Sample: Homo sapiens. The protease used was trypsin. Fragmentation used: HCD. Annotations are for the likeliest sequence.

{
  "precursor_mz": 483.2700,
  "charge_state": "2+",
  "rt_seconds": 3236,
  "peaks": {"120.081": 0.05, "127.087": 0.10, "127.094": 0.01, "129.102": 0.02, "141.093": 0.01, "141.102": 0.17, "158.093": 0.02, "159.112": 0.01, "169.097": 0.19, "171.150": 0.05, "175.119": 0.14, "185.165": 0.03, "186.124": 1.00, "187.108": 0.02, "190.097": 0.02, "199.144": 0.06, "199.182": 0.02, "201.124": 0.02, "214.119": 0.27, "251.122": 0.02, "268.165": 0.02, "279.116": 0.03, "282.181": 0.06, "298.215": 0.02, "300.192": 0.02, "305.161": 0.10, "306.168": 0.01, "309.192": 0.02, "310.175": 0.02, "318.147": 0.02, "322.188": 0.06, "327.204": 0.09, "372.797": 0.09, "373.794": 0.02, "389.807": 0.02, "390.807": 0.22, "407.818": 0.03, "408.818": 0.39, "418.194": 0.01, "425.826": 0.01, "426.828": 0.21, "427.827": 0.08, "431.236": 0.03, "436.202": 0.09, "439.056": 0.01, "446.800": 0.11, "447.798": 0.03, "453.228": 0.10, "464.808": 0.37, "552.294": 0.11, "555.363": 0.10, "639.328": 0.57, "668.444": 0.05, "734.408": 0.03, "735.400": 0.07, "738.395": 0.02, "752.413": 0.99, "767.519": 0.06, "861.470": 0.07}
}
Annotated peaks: 175.119 y1 | 322.188 y2 | 453.228 y3 | 552.294 y4 | 639.328 y5 | 752.413 y6 | 214.119 b2 | 327.204 b3 | 158.093 y1-NH3 | 305.161 y2-NH3 | 436.202 y3-NH3 | 734.408 y6-H2O | 309.192 b3-H2O | 310.175 b3-NH3 | 186.124 a2 | 159.112 internal SV-CO | 169.097 internal SV-H2O | 187.108 internal SV | 201.124 internal LS | 251.122 internal MF-CO | 279.116 internal MF | 282.181 internal VLS-H2O | 300.192 internal VLS | 318.147 internal SVM | 120.081 immonium F
Best match: NVLSVMFR (0.90)
Mods: none; Molecular formula: C43H72N12O11S; Precursor error: +9.3 ppm; Matched intensity: 62%; Bond coverage: 6 of 7; Species: Homo sapiens; Precursor neutral mass: 964.525 Da